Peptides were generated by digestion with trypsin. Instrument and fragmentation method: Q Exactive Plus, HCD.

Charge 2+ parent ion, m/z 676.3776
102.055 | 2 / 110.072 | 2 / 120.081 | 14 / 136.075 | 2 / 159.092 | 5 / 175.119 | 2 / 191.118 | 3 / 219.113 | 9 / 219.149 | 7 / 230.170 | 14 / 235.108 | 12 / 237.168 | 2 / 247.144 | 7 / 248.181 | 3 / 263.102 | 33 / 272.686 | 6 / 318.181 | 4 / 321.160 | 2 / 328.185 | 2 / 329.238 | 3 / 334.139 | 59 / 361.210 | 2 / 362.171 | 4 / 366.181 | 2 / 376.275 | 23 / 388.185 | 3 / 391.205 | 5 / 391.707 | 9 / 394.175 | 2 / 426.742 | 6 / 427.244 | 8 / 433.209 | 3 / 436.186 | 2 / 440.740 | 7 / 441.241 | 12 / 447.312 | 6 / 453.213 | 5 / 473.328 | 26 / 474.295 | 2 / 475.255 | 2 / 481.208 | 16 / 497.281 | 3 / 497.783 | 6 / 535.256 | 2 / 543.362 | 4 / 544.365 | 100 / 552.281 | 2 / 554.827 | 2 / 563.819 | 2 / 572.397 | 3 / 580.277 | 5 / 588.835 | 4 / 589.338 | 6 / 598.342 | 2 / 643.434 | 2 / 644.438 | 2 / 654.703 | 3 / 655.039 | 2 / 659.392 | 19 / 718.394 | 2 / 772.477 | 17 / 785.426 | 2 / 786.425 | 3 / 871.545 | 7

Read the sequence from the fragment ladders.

A neutral mass of 1350.741 Da follows from the precursor at m/z 676.3776 with charge 2+.

y series (read from the C-terminus; start 19.018, water plus a proton):
y1 376.275: +357.257 = K(+229.16)
y2 447.312: +71.037 = A
y3 544.365: +97.053 = P
y4 659.392: +115.027 = D
y5 772.477: +113.085 = L/I
y6 871.545: +99.068 = V
What remains between the final y ion and the whole peptide (MH+)? 480.20 = a gap, not read here

For the b series, read from the N-terminus and start from a proton (1.007):
b2 263.102: +262.095 = a gap that fits D + F, or M + M (order open)
b3 334.139: +71.037 = A
b4 481.208: +147.069 = F
b5 580.277: +99.069 = V

That gives <gap 262.095>AFVLDPAK(tmt); these steps do not settle the rest. L is written for L/I.

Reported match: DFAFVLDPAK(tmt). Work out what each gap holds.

The gap of 262.095 is DF, calculated 262.095.
Peptide mass: 1350.739 Da (calculated).

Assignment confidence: 99%
Peaks accounted for:
- 544.365: y3
- 334.139: b3
- 263.102: b2
- 376.275: y1
- 659.392: y4
- 772.477: y5
- 481.208: b4
- 120.081: imm. F
- 230.170: whole tag
- 235.108: a2
- 219.113: int(FA)
- 871.545: y6
- 247.144: int(FV)
- 219.149: int(FV-CO)
- 447.312: y2
- 453.213: a4
- 580.277: b5
- 318.181: int(AFV)
- 191.118: int(FA-CO)
- 366.181: int(FAF)
- 475.255: int(FVLD)
- 328.185: int(VLD)
- 552.281: a5